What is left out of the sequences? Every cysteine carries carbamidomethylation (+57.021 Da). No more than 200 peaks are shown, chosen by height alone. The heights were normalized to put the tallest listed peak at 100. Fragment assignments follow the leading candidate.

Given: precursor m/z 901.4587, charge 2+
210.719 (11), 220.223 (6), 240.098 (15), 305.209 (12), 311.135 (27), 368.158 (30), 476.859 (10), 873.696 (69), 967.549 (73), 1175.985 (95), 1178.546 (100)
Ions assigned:
240.10,b3
311.14,b4
368.16,b5
Match: (fo)-GPGAGADVTAAGVFSDLLR (toss-up, 40%)

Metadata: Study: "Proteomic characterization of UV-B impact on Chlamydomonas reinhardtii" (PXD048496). Sampled organism(s): Chlamydomonas reinhardtii. Sample details: material: cells, membrane-enriched pellet; treatment: UV-B; time: 16 h; medium: High Salt Medium. Digest: trypsin. These spectra were measured on Q Exactive HF.